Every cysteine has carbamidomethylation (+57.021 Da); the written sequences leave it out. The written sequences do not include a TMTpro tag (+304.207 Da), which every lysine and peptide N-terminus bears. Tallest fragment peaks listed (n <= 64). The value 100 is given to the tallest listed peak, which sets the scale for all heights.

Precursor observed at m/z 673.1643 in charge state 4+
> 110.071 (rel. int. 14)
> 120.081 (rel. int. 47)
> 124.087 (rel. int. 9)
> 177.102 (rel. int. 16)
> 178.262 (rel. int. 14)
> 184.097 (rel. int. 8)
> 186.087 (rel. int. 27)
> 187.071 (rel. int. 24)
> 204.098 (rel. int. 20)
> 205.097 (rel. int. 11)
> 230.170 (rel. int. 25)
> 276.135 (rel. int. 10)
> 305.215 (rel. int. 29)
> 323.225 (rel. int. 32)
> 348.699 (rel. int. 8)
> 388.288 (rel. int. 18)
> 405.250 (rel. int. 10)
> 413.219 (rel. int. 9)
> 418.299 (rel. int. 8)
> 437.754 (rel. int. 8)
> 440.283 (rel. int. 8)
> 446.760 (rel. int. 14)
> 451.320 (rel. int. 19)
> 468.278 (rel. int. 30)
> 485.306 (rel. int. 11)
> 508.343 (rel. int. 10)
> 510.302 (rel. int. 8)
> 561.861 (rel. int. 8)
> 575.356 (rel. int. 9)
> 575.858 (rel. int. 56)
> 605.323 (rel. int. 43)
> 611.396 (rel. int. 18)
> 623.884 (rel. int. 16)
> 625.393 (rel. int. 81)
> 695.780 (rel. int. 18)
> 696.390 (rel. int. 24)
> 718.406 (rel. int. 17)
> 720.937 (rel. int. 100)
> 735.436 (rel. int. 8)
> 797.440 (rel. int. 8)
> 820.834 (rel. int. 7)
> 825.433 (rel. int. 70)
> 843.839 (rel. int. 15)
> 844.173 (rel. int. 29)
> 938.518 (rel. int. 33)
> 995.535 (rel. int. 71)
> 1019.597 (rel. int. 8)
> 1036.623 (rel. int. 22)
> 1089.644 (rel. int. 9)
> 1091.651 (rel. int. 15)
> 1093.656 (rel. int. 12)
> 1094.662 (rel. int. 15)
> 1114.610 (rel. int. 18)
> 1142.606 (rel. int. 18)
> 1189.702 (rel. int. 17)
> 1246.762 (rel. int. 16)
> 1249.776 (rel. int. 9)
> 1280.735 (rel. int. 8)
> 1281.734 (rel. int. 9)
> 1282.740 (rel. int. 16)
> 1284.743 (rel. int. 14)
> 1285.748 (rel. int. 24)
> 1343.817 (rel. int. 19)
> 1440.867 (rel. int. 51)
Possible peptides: {"GQDIKVPPPLPQFGRK": 0.98}
Chemical formula: C106[13C]21H208N26[15N]6O30
Theoretical neutral mass: 2688.6261 Da
Intensity explained: 45%
Bonds covered: 9 of 15
From protein: Creatine kinase S-type, mitochondrial (Ckmt2, Q6P8J7)
Position in protein: 404-419
Peak assignments:
m/z 120.08: imm F
m/z 177.10: internal FG-CO
m/z 205.10: internal FG
m/z 276.14: internal QF
m/z 305.22: intact tag
m/z 405.25: internal PPPL
m/z 451.32: y1+
m/z 510.30: y6-NH3++
m/z 575.36: y7++
m/z 575.86: b5++
m/z 605.32: b3+
m/z 623.88: y8++
m/z 625.39: b6++
m/z 695.78: y13+++
m/z 718.41: b4+
m/z 720.94: y10++
m/z 1019.60: y6-NH3+
m/z 1036.62: y6+
m/z 1246.76: y8+
m/z 1249.78: b6+
m/z 1343.82: y9+
m/z 1440.87: y10+

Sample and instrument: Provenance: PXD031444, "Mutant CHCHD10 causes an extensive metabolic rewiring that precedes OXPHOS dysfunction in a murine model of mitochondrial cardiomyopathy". The sample analysed here came from Mus musculus. Digested with trypsin. Precursors were fragmented using HCD; instrument: Orbitrap Fusion Lumos.